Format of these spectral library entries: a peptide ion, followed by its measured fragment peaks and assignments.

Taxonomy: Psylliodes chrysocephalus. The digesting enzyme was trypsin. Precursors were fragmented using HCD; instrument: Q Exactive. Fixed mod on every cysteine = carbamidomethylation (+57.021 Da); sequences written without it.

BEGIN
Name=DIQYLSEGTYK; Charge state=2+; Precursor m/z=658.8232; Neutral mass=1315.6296
101.071 = 25 (imm Q)
102.055 = 3 (imm E)
110.072 = 4
120.081 = 18
129.102 = 25 (y1-H2O)
130.087 = 6 (y1-NH3)
131.118 = 6
136.076 = 7 (imm Y)
141.102 = 3
143.118 = 5
147.113 = 13 (y1)
157.109 = 3
158.092 = 3
159.092 = 3
164.722 = 3
171.113 = 3
173.129 = 3
175.119 = 13
183.113 = 5
185.165 = 6
187.071 = 3 (int EG)
196.144 = 3
197.128 = 3
199.180 = 12
200.139 = 8
201.123 = 100 (a2)
204.134 = 3
214.155 = 5 (int IQ-CO)
219.149 = 13
225.124 = 7
226.118 = 5
226.155 = 5
227.176 = 7
228.134 = 6
229.118 = 30 (b2)
242.150 = 21 (int IQ)
244.093 = 7
244.165 = 22
246.152 = 8
247.109 = 4
247.142 = 5
264.134 = 6 (int QY-CO)
270.145 = 4
292.130 = 5 (int QY)
310.175 = 8 (y2)
320.125 = 4
329.154 = 8
341.220 = 6
357.177 = 33 (b3)
399.206 = 3 (y7²⁺)
405.213 = 3 (int IQY)
411.223 = 3 (y3)
452.747 = 3
468.245 = 14 (y4)
490.264 = 4
520.241 = 7 (b4)
535.761 = 35 (y9-H2O²⁺)
544.772 = 3 (y9²⁺)
545.781 = 5
548.284 = 3
597.288 = 11 (y5)
602.321 = 3
636.320 = 3
649.355 = 8
649.852 = 8
650.345 = 21
663.313 = 3
666.311 = 4 (y6-H2O)
684.319 = 43 (y6)
715.405 = 4
721.295 = 3
731.400 = 3
774.411 = 5
776.366 = 3
779.401 = 3
791.401 = 3
797.405 = 33 (y7)
830.428 = 3
845.451 = 3
846.454 = 5
865.956 = 12
867.981 = 4
884.359 = 3
942.456 = 3 (y8-H2O)
960.466 = 43 (y8)
962.436 = 6
988.561 = 6
1002.526 = 4
1029.522 = 4
1040.531 = 5
1070.514 = 3 (y9-H2O)
1071.500 = 12 (y9-NH3)
1073.559 = 4
1074.577 = 7
1075.528 = 6
1088.525 = 17 (y9)
1090.550 = 8
1105.556 = 3
1131.560 = 3
1187.606 = 4
END
Probability: 99%

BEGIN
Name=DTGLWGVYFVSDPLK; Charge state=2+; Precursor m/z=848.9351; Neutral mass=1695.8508
120.081 = 7 (imm F)
124.950 = 4
129.102 = 5 (y1-H2O)
130.066 = 3
130.087 = 4 (y1-NH3)
136.076 = 6 (imm Y)
143.118 = 6 (int GL-CO)
144.066 = 3
145.624 = 2
147.113 = 9 (y1)
159.092 = 32 (imm W)
171.113 = 3 (int GL)
175.119 = 5
183.149 = 5 (int PL-CO)
185.165 = 3
187.088 = 2
187.108 = 9 (int VS)
189.087 = 7 (a2)
199.072 = 18 (b2-H2O)
201.124 = 2
211.071 = 4
211.144 = 6 (int PL)
215.103 = 9
217.082 = 13 (b2)
228.135 = 3
229.119 = 5
230.076 = 5
244.109 = 9 (int WG)
245.077 = 2
256.093 = 88 (b3-H2O)
256.125 = 3
260.197 = 3 (y2)
272.162 = 3 (int TGL)
274.103 = 68 (b3)
288.203 = 5
300.170 = 4 (int LW)
311.139 = 3 (int YF)
312.169 = 3
314.171 = 2
320.161 = 4 (int GVY)
339.240 = 3 (y3-H2O)
341.183 = 5
343.175 = 7 (int WGV)
357.194 = 5 (int GLW)
357.249 = 60 (y3)
358.158 = 3
359.193 = 30 (a4)
369.178 = 3 (b4-H2O)
387.187 = 34 (b4)
410.209 = 3 (int VYF)
414.207 = 4
427.254 = 2
444.211 = 4
454.265 = 2 (y4-H2O)
458.247 = 5
467.229 = 5 (int GVYF)
472.279 = 12 (y4)
500.253 = 3
515.265 = 3
528.247 = 5
545.273 = 7 (a5)
555.254 = 4 (b5-H2O)
559.309 = 25 (y5)
566.300 = 4
573.267 = 19 (b5)
591.312 = 3
592.314 = 3
612.273 = 6 (b6-H2O)
630.287 = 13 (b6)
631.299 = 2
647.328 = 3 (y11-NH3²⁺)
653.314 = 3
655.844 = 3 (y11²⁺)
658.378 = 15 (y6)
684.345 = 3
704.396 = 2
711.347 = 4 (b7-H2O)
729.350 = 6 (b7)
752.372 = 3
805.446 = 31 (y7)
846.428 = 3
892.421 = 3 (b8)
917.466 = 3
944.509 = 3
945.037 = 3
945.533 = 6
954.433 = 5
968.510 = 61 (y8)
975.544 = 5
976.551 = 8
978.531 = 3
988.507 = 3
1067.576 = 18 (y9)
1123.621 = 5
1124.601 = 100 (y10)
1253.652 = 2
1310.679 = 61 (y11)
1368.685 = 6
1480.778 = 3 (y13)
1481.776 = 4 (y13+i)
END
Probability: 99%

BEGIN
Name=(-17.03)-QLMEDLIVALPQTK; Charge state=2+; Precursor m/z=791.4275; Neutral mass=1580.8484
110.071 = 2
115.087 = 2
117.008 = 1
120.081 = 15
129.102 = 3 (y1-H2O)
130.086 = 4 (y1-NH3)
136.075 = 9
139.085 = 1
147.112 = 6 (y1)
157.133 = 2 (int AL-CO)
169.133 = 1
171.113 = 2 (int VA)
173.128 = 1
175.119 = 2
183.149 = 2 (int LP-CO)
185.128 = 2 (int AL)
185.165 = 2
197.128 = 2 (a2)
199.106 = 1
199.180 = 2 (int LI-CO)
200.140 = 2
201.122 = 5 (int DL-CO)
211.144 = 1 (int LP)
214.154 = 5
215.138 = 1
222.342 = 2
226.118 = 14 (int PQ)
227.102 = 1
227.175 = 2 (int LI)
228.133 = 2
229.117 = 1 (int DL)
242.150 = 2
243.132 = 1
245.076 = 6 (int ED)
248.160 = 8 (y2)
261.090 = 16 (int ME)
280.164 = 2
282.181 = 1 (int ALP)
284.195 = 7 (int IVA)
294.144 = 1
305.119 = 3
309.154 = 1 (int PQT-H2O)
327.168 = 8 (int PQT)
339.205 = 1 (int LPQ)
345.213 = 2
356.164 = 38 (b3)
358.105 = 9 (int MED-H2O)
358.160 = 4 (int EDL)
358.208 = 2 (y3-H2O)
359.193 = 1 (y3-NH3)
376.117 = 33 (int MED)
376.218 = 2 (y3)
395.168 = 2
421.176 = 1
425.236 = 1
438.232 = 2
455.260 = 6 (y4-H2O)
456.249 = 2 (y4-NH3)
473.272 = 100 (y4)
473.343 = 1
485.205 = 12 (b4)
489.200 = 3 (int LMED)
507.224 = 1
512.300 = 2
530.237 = 1
547.324 = 1
568.347 = 2 (y5-H2O)
582.222 = 12 (b5-H2O)
586.357 = 22 (y5)
592.311 = 1
600.233 = 69 (b5)
657.393 = 31 (y6)
685.316 = 2
713.318 = 32 (b6)
756.462 = 44 (y7)
780.395 = 2
781.373 = 1
826.396 = 17 (b7)
869.546 = 20 (y8)
907.443 = 1
912.403 = 1
917.492 = 1
925.464 = 5 (b8)
926.480 = 1
979.440 = 2
982.618 = 6 (y9)
1023.547 = 5
1046.543 = 2
1057.546 = 2
1097.642 = 5
1098.617 = 1
1528.443 = 4
END
Probability: 90%

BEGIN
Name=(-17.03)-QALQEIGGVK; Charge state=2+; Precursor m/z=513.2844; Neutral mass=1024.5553
72.081 = 9 (imm V)
74.061 = 3
84.045 = 4 (a1)
84.081 = 5 (imm K-NH3)
86.097 = 100 (imm L/I)
87.056 = 4
101.071 = 9 (imm Q)
102.055 = 1 (imm E)
110.071 = 3
120.081 = 17
129.102 = 8 (y1-H2O)
130.065 = 2
130.086 = 5 (y1-NH3)
131.118 = 3
136.076 = 16
143.118 = 8 (int IG-CO)
147.113 = 13 (y1)
155.081 = 2 (a2)
157.133 = 3 (int AL-CO)
159.092 = 3
171.113 = 2 (int IG)
173.128 = 2
175.119 = 8
183.076 = 3 (b2)
183.113 = 2
183.149 = 3
185.128 = 2 (int AL)
187.144 = 5
190.053 = 3
197.129 = 2
199.180 = 34
200.139 = 2
201.123 = 7
213.087 = 2
214.119 = 2 (int GGV)
215.139 = 4 (int EI-CO)
223.107 = 3
227.175 = 9
228.134 = 4 (int IGG)
229.093 = 3
229.118 = 5
241.082 = 2
242.150 = 9 (int LQ)
243.133 = 2 (int EI)
246.155 = 1
246.181 = 2 (y2)
249.124 = 1
249.159 = 4
258.108 = 5 (int QE)
267.149 = 3
268.166 = 6 (a3)
277.118 = 2
277.153 = 1
283.144 = 3
288.203 = 1
296.161 = 9 (b3)
296.195 = 1
297.157 = 2
303.203 = 3 (y3)
313.187 = 6 (int ALQ)
315.166 = 8
326.171 = 2
339.098 = 2
354.165 = 1
356.703 = 9 (y7-H2O²⁺)
360.224 = 24 (y4)
365.708 = 3 (y7²⁺)
371.192 = 2 (int LQE)
386.241 = 2
396.159 = 1
410.238 = 1
413.737 = 3 (y8-NH3²⁺)
414.238 = 4
422.249 = 3 (y8²⁺)
424.217 = 5 (b4)
428.256 = 1
435.237 = 2
473.308 = 14 (y5)
476.244 = 1
484.248 = 2
522.299 = 4
548.319 = 3
553.262 = 4 (b5)
571.346 = 4
575.278 = 1
584.343 = 4 (y6-H2O)
602.350 = 24 (y6)
647.384 = 3
651.342 = 3
676.325 = 2
684.430 = 3
685.406 = 2
695.373 = 1
711.378 = 2
712.394 = 3 (y7-H2O)
713.382 = 15 (y7-NH3)
730.406 = 11 (y7)
734.419 = 15
798.414 = 13
913.442 = 4
END
Probability: 99%

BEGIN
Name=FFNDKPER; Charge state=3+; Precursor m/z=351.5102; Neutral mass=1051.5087
84.045 = 7 (imm E-H2O)
84.081 = 8 (imm K-NH3)
86.097 = 10
88.040 = 1 (imm D)
101.071 = 3
103.055 = 1
110.072 = 3
120.081 = 100 (imm F)
129.066 = 1
129.102 = 15
130.086 = 4
136.076 = 21
147.112 = 7
175.119 = 7 (y1)
183.112 = 1
183.149 = 1
201.111 = 2 (y3²⁺)
217.097 = 1
221.964 = 1
226.118 = 3
240.134 = 1
244.128 = 3 (int DK)
245.090 = 1
258.143 = 5
262.118 = 3 (int FN)
265.158 = 3 (y4²⁺)
267.149 = 11 (a2)
270.192 = 4
276.155 = 3
295.142 = 1 (b2)
303.177 = 3
322.670 = 3 (y5²⁺)
323.133 = 2
330.849 = 1
371.179 = 6 (y6-NH3²⁺)
375.225 = 4
377.146 = 1 (int FND)
379.693 = 20 (y6²⁺)
385.219 = 18
401.214 = 24 (y3)
444.715 = 3 (y7-NH3²⁺)
453.227 = 25 (y7²⁺)
486.256 = 7
529.311 = 5 (y4)
548.279 = 3
565.307 = 5
644.340 = 5 (y5)
645.332 = 2
758.374 = 2 (y6)
END
Probability: 99%

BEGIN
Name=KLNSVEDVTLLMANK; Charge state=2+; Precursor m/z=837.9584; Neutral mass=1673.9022
120.081 = 13
129.091 = 3
129.102 = 100 (y1-H2O)
130.086 = 8 (y1-NH3)
136.075 = 15
147.112 = 17 (y1)
159.092 = 4
172.072 = 4
175.119 = 23
197.166 = 4
198.124 = 4
200.139 = 4 (int LN-CO)
205.097 = 12
216.098 = 4
222.315 = 3
224.175 = 4 (b2-H2O)
226.118 = 16
228.134 = 4 (int LN)
233.166 = 3
242.187 = 16 (b2)
244.129 = 15 (y2-NH3)
251.150 = 11
261.156 = 49 (y2)
283.140 = 3
288.204 = 9
297.156 = 4
303.177 = 17
311.208 = 3
315.165 = 5 (y3-NH3)
318.181 = 16
332.193 = 39 (y3)
338.220 = 3 (b3-H2O)
339.203 = 8 (b3-NH3)
341.254 = 5
344.147 = 9 (int VED)
356.228 = 8 (b3)
385.256 = 7
425.256 = 9 (b4-H2O)
430.203 = 3
463.234 = 35 (y4)
484.756 = 5 (b9-H2O²⁺)
493.761 = 3 (b9²⁺)
514.335 = 4 (a5)
524.318 = 8 (b5-H2O)
538.300 = 18
541.296 = 15 (b10-H2O²⁺)
542.331 = 13 (b5)
550.305 = 3 (b10²⁺)
558.319 = 8
576.320 = 20 (y5)
598.332 = 3 (b11-NH3²⁺)
606.843 = 4 (b11²⁺)
607.800 = 5
651.313 = 3
658.675 = 3
671.372 = 8 (b6)
676.371 = 4
689.400 = 8 (y6)
707.860 = 4
708.378 = 3
716.884 = 9
764.405 = 3
781.859 = 9
786.399 = 12 (b7)
790.451 = 13 (y7)
820.400 = 13
828.957 = 19 (precursor-H2O²⁺)
829.447 = 30 (precursor-NH3²⁺)
871.498 = 4 (y8-H2O)
885.466 = 9 (b8)
889.516 = 12 (y8)
919.470 = 4
968.508 = 7 (b9-H2O)
986.514 = 16 (b9)
1004.540 = 10 (y9)
1017.557 = 8
1018.567 = 9
1037.534 = 4
1047.537 = 4
1072.462 = 10
1077.536 = 7
1081.590 = 4 (b10-H2O)
1099.600 = 24 (b10)
1133.586 = 31 (y10)
1138.487 = 4
1194.643 = 4
1204.640 = 11
1212.679 = 24 (b11)
1232.660 = 12 (y11)
1234.662 = 4
1258.520 = 13
1259.541 = 8
1319.687 = 12 (y12)
1333.673 = 14
1343.729 = 7 (b12)
1414.757 = 10 (b13)
1432.755 = 11
1433.729 = 28 (y13)
1529.801 = 3 (y14-NH3)
1546.818 = 12 (y14)
END
Probability: 99%